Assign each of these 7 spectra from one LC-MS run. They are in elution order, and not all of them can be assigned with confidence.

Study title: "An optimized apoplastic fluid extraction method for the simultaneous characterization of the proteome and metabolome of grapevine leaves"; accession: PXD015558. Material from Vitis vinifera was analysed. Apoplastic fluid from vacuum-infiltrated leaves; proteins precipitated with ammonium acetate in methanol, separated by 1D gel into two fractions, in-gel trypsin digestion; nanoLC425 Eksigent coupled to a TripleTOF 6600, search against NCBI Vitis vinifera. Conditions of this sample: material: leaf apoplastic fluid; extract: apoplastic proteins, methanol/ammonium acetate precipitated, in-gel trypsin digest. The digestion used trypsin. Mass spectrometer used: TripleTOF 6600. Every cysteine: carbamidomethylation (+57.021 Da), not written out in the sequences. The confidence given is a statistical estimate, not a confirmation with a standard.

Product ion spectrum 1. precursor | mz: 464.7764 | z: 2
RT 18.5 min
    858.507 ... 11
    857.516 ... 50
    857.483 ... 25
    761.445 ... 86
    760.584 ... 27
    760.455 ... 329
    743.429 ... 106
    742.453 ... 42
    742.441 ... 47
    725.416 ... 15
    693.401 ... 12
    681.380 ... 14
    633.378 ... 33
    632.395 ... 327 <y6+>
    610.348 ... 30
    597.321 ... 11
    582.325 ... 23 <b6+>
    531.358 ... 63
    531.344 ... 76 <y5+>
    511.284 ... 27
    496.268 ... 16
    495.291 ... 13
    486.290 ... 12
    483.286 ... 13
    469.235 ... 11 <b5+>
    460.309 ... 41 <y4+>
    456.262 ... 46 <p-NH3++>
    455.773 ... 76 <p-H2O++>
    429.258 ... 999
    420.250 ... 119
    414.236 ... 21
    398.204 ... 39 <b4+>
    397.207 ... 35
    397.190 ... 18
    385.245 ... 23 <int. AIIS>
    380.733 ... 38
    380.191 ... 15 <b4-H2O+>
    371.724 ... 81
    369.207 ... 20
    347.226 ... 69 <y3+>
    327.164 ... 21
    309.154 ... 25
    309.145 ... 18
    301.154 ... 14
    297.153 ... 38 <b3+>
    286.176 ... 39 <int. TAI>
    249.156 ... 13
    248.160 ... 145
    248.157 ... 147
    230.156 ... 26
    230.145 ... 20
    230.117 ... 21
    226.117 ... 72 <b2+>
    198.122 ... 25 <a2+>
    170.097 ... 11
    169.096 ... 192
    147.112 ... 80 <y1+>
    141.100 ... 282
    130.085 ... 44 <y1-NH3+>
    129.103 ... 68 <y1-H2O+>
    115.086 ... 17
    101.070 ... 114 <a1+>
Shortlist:
- QPATAIISK - good, 90%
Calculated monoisotopic mass: 927.5389 Da
Mass error: -0.7 ppm
Share of listed intensity explained: 27%
Bonds covered: 6 of 8

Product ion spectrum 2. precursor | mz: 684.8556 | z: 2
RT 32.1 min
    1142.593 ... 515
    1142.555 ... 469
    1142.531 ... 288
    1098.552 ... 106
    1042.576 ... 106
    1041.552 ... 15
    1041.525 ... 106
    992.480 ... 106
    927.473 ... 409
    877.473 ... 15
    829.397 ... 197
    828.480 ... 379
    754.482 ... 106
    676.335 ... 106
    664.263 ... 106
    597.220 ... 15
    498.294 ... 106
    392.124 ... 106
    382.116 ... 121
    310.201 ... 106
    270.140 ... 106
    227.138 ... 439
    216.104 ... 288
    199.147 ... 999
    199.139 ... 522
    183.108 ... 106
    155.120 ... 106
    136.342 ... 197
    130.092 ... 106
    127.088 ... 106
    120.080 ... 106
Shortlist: unidentified

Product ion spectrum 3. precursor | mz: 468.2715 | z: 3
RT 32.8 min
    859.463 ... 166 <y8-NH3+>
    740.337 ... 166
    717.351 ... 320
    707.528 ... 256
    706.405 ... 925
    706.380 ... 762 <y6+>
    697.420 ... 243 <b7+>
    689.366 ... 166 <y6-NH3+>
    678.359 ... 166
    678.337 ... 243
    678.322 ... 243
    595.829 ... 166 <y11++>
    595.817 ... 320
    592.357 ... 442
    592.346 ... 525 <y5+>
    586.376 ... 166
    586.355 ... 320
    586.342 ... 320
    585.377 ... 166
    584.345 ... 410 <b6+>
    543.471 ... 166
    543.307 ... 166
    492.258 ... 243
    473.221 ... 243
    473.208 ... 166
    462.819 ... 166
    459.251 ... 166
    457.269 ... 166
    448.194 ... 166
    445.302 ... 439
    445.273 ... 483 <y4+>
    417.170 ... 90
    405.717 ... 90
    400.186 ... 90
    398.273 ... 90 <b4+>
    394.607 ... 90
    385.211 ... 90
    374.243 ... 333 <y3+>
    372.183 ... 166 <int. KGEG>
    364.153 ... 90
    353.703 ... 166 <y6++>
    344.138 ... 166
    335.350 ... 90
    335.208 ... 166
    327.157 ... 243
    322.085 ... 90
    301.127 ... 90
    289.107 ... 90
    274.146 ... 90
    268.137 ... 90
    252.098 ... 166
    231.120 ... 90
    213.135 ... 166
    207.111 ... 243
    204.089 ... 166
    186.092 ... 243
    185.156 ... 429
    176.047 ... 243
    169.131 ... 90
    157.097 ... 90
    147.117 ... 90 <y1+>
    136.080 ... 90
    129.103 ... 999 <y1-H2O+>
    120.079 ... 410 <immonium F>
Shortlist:
- VIKGEGINFANIK - good, 95%
Calculated monoisotopic mass: 1401.7980 Da
Mass error: -3.8 ppm
Share of listed intensity explained: 35%
Bonds covered: 8 of 12

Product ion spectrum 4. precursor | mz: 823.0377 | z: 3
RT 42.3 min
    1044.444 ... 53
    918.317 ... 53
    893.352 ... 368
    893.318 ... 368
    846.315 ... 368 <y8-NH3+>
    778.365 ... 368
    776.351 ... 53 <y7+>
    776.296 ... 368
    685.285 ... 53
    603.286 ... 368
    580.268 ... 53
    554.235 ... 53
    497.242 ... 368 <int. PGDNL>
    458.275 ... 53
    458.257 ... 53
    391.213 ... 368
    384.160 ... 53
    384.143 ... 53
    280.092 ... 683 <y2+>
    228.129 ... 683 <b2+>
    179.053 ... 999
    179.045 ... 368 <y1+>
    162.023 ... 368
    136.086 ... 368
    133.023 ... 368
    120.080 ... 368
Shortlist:
- VQYYKDYCSQLGVSPGDNLTC - tentative, 60%

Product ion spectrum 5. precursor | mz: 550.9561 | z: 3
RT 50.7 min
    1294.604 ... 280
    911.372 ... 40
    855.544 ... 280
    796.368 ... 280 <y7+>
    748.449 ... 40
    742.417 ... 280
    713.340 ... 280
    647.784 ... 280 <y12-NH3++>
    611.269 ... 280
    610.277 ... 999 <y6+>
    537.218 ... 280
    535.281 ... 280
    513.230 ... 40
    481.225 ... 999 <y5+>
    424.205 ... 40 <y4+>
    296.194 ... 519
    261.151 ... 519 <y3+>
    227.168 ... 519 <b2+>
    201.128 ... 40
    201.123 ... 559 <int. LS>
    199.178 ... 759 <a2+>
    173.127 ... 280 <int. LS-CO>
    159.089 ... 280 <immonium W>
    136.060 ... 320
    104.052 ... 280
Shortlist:
- LILSLSNNWEGYGGK - good, 90%
Calculated monoisotopic mass: 1649.8413 Da
Mass error: +3.1 ppm
Share of listed intensity explained: 63%
Bonds covered: 6 of 14

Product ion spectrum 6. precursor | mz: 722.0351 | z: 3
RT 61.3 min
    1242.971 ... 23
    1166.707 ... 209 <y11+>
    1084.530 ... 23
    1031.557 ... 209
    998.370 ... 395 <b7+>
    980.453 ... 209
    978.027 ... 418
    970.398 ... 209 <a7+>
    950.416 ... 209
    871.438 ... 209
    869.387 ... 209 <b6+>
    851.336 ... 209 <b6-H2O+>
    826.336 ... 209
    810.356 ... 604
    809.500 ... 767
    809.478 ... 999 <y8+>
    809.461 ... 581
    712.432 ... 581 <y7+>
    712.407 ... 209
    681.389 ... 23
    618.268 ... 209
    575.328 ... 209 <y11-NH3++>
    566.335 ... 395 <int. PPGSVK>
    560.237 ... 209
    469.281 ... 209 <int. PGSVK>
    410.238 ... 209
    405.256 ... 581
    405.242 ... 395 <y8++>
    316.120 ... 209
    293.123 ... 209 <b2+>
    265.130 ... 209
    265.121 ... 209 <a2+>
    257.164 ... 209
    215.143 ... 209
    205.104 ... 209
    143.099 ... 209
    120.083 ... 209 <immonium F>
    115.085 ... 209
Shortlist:
- YEFGWWEPFLPPGSVKPK - good, 85%
Calculated monoisotopic mass: 2163.0829 Da
Mass error: +0.2 ppm
Share of listed intensity explained: 42%
Bonds covered: 5 of 17

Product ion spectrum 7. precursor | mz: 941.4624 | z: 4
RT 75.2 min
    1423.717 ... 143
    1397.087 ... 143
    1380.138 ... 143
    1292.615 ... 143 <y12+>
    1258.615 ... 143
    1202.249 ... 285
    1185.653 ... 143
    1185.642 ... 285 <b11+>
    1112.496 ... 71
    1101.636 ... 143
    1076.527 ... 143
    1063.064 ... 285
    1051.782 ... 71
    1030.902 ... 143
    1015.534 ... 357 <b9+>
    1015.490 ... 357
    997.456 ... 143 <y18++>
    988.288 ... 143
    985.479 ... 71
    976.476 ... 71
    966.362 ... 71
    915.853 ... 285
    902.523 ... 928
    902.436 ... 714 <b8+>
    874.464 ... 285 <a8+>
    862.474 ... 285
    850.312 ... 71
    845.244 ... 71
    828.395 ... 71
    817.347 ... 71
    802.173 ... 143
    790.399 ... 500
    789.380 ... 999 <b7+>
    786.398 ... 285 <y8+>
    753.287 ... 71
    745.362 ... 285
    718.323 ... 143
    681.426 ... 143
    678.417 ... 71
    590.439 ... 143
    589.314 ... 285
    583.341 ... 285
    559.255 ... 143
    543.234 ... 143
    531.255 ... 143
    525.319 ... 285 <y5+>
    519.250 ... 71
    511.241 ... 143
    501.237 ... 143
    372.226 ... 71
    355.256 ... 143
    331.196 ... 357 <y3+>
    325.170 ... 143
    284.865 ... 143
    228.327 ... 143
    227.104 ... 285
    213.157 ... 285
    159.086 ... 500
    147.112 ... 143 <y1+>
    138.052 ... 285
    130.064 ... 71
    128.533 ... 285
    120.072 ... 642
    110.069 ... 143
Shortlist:
- RTSIESDIIIGVLDSGIWPESDSFDDEGFGPPPSK - good, 90%
Calculated monoisotopic mass: 3761.7948 Da
Mass error: +6.8 ppm
Share of listed intensity explained: 28%
Bonds covered: 10 of 34
Protein: Cucumisin (VIT_13s0019g02490, F6HNS9)
Species: Vitis vinifera